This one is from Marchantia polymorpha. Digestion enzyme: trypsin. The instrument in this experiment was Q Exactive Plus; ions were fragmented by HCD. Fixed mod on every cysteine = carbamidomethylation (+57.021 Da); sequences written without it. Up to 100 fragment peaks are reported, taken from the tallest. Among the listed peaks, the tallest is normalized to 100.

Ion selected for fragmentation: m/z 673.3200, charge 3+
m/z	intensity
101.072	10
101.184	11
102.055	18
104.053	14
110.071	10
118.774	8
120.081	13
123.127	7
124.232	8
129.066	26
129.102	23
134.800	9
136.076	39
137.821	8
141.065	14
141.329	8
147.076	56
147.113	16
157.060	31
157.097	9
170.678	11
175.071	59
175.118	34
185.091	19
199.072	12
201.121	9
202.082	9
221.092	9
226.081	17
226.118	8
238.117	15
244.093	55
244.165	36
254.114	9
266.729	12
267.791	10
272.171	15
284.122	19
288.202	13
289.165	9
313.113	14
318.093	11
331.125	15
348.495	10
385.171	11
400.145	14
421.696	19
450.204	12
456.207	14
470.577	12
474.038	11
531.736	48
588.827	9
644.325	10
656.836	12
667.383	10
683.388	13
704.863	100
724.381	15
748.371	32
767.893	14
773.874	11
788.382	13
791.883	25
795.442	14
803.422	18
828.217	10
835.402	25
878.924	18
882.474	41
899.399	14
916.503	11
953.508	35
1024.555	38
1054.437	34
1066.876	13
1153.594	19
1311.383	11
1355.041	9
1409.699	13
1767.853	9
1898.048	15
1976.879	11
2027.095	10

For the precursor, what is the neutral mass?
Applying (m/z − 1.00728) × 3 yields 2016.938 Da.

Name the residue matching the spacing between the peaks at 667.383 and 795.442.
Gap of 128.059 observed, consistent with residue mass 128.059 for glutamine (Q).

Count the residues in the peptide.
Peptide length = 20 residues.

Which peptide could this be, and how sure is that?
{"SSSSSSSPSAEAASQEHLLR": 0.99}

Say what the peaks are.
175.12: y_1
288.20: y_2
667.38: y_5
795.44: y_6
882.47: y_7
953.51: y_8
1024.56: y_9
1153.59: y_10
704.86: y_13²⁺
748.37: y_14²⁺
791.88: y_15²⁺
835.40: y_16²⁺
878.92: y_17²⁺
175.07: b_2
157.06: b_2-H2O
244.09: b_3-H2O
331.13: b_4-H2O
147.08: a_2
157.10: internal SP-CO
185.09: internal SP
385.17: internal PSAE
456.21: internal PSAEA
101.07: Q immonium
102.06: E immonium
110.07: H immonium

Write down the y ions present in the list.
y1, y2, y5, y6, y7, y8, y9, y10, y13, y14, y15, y16 and y17.